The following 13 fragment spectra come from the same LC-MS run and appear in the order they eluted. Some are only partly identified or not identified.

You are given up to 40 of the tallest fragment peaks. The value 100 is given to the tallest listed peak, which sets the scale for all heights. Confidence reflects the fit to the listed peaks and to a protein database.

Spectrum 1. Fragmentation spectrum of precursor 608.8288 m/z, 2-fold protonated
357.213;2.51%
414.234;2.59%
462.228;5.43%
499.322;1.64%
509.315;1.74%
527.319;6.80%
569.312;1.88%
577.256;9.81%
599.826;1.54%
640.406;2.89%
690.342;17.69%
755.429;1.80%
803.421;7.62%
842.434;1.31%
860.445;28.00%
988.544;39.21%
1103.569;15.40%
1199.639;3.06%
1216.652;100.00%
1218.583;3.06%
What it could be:
  LDKGLIDESAR: 99%
PTMs: none | Molecular formula: C51H89N15O19 | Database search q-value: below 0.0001 | Order not shown by the fragments: E8-R11
Peak identities:
357.21: b3
414.23: b4
462.23: y4
499.32: a5
527.32: b5
577.26: y5
599.83: p-H2O++
640.41: b6
690.34: y6
755.43: b7
803.42: y7
842.43: y8-H2O
860.45: y8
988.54: y9
1103.57: y10
1216.65: p

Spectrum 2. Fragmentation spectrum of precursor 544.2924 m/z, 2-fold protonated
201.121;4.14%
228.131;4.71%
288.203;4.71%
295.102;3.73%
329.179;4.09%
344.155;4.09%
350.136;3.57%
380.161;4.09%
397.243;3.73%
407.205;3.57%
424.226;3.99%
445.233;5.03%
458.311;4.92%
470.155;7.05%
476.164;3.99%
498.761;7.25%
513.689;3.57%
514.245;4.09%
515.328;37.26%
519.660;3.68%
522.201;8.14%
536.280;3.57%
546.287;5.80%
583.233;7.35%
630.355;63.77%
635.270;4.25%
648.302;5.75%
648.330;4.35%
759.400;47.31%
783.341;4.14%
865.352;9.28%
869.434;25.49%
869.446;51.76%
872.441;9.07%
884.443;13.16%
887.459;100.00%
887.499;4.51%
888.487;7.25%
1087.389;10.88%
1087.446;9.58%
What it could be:
  TVQEDGGLIR: 99%
PTMs: none | Molecular formula: C45H78N14O17 | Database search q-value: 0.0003 | Order not shown by the fragments: T1-V2, G7-L8, I9-R10
Peak identities:
201.12: b2
288.20: y2
329.18: b3
458.31: y4
515.33: y5
630.36: y6
759.40: y7
783.34: b8-NH3
869.45: y8-H2O
887.46: y8

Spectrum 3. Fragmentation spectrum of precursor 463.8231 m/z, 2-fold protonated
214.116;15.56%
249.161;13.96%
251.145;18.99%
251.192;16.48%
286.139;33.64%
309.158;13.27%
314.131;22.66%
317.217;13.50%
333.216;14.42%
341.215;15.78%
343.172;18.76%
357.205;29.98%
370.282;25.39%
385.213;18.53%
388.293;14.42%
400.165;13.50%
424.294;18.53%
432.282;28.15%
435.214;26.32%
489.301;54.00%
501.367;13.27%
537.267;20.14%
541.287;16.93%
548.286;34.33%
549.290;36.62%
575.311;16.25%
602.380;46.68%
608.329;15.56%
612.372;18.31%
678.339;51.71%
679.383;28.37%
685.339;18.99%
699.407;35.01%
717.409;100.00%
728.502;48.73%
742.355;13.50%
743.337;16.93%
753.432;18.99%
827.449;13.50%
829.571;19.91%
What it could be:
  VVNIILKK: 90%
PTMs: none | Molecular formula: C44H83N11O10 | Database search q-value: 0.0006 | Order not shown by the fragments: N3-I4, L6-K8
Peak identities:
251.19: y4++
370.28: y3-H2O
388.29: y3
501.37: y4
728.50: y6

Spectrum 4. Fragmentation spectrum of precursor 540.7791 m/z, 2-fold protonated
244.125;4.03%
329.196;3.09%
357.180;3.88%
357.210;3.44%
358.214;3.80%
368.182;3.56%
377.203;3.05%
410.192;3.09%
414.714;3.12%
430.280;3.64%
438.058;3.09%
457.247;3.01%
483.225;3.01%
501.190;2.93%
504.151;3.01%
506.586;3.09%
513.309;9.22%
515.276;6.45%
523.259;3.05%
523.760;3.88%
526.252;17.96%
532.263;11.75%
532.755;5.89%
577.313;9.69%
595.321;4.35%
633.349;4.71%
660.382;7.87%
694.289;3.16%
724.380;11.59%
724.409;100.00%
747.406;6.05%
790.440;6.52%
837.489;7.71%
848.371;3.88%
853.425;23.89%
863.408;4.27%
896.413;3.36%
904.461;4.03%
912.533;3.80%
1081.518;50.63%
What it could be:
  LNEFM(ox)GVVR: 99%
PTMs: oxidation on M5 | Molecular formula: C47H77N13O14S | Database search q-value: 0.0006 | Order not shown by the fragments: L1-N2, G6-R9
Peak identities:
357.18: b3
430.28: y4
532.26: p-NH3++
577.31: y5
660.38: y6-CH4SO
724.38: y6
853.43: y7

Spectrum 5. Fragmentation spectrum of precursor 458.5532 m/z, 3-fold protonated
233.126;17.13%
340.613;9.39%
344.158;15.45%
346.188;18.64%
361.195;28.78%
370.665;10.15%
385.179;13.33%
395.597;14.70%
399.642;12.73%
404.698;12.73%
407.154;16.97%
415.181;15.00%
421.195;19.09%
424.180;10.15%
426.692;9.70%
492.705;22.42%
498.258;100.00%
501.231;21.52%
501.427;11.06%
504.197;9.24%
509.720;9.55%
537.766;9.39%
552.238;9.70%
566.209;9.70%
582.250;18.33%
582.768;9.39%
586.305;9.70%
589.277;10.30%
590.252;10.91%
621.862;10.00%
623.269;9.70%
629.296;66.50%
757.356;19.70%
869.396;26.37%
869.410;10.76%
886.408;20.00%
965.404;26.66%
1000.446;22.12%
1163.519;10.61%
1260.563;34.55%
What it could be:
  LPYDQQMHWR: 99%
PTMs: none | Molecular formula: C62H88N18O16S | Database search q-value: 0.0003 | Order not shown by the fragments: D4-Q5, W9-R10
Peak identities:
361.20: y2
370.67: y5-NH3++
407.15: internal-YDQ
498.26: y3
582.25: y8++
629.30: y4
757.36: y5
1000.45: y7
1163.52: y8
1260.56: y9

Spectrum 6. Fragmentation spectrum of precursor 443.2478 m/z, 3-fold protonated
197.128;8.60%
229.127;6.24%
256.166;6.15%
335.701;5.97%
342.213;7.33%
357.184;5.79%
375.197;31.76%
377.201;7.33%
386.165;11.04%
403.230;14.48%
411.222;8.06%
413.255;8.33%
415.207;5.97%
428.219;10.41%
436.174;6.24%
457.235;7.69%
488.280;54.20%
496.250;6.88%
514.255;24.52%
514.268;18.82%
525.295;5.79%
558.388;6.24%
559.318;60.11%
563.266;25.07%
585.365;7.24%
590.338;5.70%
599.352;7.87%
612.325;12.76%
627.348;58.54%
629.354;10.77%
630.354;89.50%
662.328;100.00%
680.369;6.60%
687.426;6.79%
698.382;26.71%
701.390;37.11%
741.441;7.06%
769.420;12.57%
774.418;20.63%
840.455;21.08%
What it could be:
  KAAADGLAAALEAR: 99%
PTMs: none | Molecular formula: C56H98N18O19 | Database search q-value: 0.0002 | Order not shown by the fragments: K1-A4, E12-R14
Peak identities:
229.13: b5++
256.17: internal-LAA
342.21: b4
357.18: y3-H2O
375.20: y3
457.24: b5
488.28: y4
496.25: b6-H2O
514.27: b6
559.32: y5
599.35: a7
627.35: b7
630.35: y6
680.37: b8-H2O
698.38: b8
701.39: y7
769.42: b9
840.46: b10

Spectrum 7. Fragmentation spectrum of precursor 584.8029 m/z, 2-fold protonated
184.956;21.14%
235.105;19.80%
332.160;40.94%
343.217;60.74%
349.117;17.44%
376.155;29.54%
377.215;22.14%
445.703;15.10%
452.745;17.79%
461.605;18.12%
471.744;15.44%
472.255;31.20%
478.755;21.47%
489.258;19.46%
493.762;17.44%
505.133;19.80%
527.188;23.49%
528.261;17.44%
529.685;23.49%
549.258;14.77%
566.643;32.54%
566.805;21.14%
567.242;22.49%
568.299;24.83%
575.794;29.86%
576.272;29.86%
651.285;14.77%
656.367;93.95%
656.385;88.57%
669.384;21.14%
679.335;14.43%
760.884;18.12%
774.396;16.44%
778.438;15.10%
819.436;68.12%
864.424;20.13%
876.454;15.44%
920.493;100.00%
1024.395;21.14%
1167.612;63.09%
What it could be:
  FTTYAIEAPR: 90%
PTMs: none | Molecular formula: C54H81N13O16 | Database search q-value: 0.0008 | Order not shown by the fragments: F1-T2, A5-I6, E7-R10
Peak identities:
332.16: b3-H2O
472.26: y4
568.30: y5-NH3
575.79: p-H2O++
656.37: y6
679.34: b6-H2O
819.44: y7
920.49: y8

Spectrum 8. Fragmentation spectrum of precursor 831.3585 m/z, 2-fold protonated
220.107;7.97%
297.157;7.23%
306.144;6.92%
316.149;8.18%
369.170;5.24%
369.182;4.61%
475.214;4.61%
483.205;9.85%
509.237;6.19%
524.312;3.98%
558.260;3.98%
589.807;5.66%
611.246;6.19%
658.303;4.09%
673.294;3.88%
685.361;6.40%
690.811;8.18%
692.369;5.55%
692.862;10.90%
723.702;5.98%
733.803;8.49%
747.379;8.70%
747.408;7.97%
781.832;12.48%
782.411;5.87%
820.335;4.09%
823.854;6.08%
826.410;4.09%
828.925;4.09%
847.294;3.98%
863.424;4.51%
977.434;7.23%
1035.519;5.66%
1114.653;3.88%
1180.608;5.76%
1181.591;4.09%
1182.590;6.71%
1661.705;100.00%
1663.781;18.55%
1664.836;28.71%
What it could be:
  VHMDAMDDPFAAADR: 90%
PTMs: none | Molecular formula: C69H104N20O24S2 | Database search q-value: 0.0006 | Order not shown by the fragments: H2-D4, A5-M6, P9-R15
Peak identities:
483.21: b4
747.38: y7
781.83: y14++
977.43: y9
1661.71: p

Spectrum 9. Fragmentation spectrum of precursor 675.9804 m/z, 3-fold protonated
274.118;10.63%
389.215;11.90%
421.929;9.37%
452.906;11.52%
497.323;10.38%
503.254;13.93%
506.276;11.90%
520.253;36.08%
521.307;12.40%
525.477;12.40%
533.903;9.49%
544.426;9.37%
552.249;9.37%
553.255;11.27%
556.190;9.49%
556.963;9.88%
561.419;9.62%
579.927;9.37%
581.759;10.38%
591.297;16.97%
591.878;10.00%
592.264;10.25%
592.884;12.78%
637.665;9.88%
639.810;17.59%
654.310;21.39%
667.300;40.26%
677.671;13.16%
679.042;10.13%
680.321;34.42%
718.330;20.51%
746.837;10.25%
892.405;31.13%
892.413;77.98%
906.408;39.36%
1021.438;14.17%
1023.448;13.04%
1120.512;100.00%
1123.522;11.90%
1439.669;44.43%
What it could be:
  C(cam)QVHAAPQIDWEAMVDR: 90%
PTMs: carbamidomethylation on C1 | Molecular formula: C86H132N26O27S2 | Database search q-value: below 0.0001 | Order not shown by the fragments: C1-A6, P7-Q8, W11-E12, V15-R17
Peak identities:
389.22: y3
503.25: b9++
520.25: y4
552.25: b10-NH3++
591.30: y5
667.30: b6
680.32: y11++
718.33: b12++
892.41: b8
906.41: y7
1021.44: y8
1120.51: b10

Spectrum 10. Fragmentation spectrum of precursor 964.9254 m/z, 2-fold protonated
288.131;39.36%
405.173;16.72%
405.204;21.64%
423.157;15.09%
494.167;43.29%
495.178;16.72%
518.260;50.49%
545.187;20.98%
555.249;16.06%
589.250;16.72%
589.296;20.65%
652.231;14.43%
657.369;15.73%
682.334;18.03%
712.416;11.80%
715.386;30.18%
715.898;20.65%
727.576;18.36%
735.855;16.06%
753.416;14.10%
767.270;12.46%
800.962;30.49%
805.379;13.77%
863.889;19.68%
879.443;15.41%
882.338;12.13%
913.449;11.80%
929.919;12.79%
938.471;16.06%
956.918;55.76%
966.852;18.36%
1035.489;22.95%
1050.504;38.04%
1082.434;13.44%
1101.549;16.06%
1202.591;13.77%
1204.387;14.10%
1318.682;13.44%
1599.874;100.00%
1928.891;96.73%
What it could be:
  AC(cam)FDASDINGFNVIDDR: 90%
PTMs: carbamidomethylation on C2 | Molecular formula: C81H121N23O30S | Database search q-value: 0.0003 | Order not shown by the fragments: A1-D4, A5-S6, I8-V13, D15-R17
Peak identities:
405.17: y3
494.17: b4
518.26: y4
652.23: b6
767.27: b7

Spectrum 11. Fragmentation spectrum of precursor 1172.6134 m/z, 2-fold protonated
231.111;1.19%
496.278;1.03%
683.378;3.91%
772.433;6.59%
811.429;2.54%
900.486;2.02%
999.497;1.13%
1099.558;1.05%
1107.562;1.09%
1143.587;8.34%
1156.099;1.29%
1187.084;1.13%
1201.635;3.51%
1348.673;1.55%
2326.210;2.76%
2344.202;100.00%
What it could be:
  GPITTAAAGAQGFPGFQPSNVLSR: 60%
  another sequence or form: 40%
Peak identities:
683.38: b8
772.43: y7
811.43: b10
900.49: y8
1143.59: b13
1201.64: y11
2344.20: p

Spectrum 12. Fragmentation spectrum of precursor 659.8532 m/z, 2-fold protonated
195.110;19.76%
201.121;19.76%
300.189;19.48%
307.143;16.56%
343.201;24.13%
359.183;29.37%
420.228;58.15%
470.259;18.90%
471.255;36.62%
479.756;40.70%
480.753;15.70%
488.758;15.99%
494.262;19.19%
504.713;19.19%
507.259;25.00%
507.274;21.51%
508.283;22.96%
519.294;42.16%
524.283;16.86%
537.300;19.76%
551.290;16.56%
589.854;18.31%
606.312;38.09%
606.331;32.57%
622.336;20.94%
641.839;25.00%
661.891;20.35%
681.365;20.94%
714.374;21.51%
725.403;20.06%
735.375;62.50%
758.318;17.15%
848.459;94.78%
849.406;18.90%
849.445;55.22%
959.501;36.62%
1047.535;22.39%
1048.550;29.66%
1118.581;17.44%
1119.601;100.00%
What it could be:
  SLAAQLESVLC(cam)K: 99%
PTMs: carbamidomethylation on C11 | Molecular formula: C56H99N15O19S | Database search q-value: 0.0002 | Order not shown by the fragments: S1-L2, C11-K12
Peak identities:
201.12: b2
300.19: internal-SVL
307.14: y2
343.20: b4
359.18: y6-H2O++
420.23: y3
471.26: b5
479.76: y8-H2O++
488.76: y8++
519.29: y4
524.28: y9++
551.29: y10-NH3++
606.33: y5
735.38: y6
848.46: y7
959.50: y8-NH3
1047.54: y9
1118.58: y10

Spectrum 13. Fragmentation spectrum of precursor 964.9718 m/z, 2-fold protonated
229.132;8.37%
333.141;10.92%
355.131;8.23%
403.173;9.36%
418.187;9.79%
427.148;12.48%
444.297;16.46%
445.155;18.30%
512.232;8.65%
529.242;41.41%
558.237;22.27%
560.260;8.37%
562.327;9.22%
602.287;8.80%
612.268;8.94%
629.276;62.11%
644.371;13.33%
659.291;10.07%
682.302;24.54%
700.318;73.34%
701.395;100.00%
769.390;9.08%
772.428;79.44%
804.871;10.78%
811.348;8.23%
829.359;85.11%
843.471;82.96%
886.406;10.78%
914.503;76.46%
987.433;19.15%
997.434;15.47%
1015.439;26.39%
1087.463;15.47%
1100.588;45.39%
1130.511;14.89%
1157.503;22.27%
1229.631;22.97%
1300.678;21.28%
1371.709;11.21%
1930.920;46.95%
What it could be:
  EAEDLAAEWAAAGAEVVAR: 99%
PTMs: none | Molecular formula: C83H129N23O30 | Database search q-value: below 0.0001 | Order not shown by the fragments: E1-D4, A14-E15, V16-R19
Peak identities:
229.13: y2-NH3
427.15: b4-H2O
444.30: y4
445.16: b4
558.24: b5
629.28: b6
644.37: y6
682.30: b7-H2O
700.32: b7
701.40: y7
772.43: y8
811.35: b8-H2O
829.36: b8
843.47: y9
914.50: y10
997.43: b9-H2O
1015.44: b9
1100.59: y11
1157.50: b11
1229.63: y12
1300.68: y13
1371.71: y14

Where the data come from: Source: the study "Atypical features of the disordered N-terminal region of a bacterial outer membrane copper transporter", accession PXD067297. The sample comes from Caulobacter vibrioides NA1000. Conditions of this sample: strain: NA1000; medium: PYE. Cleavage enzyme: trypsin. Recorded on timsTOF Pro.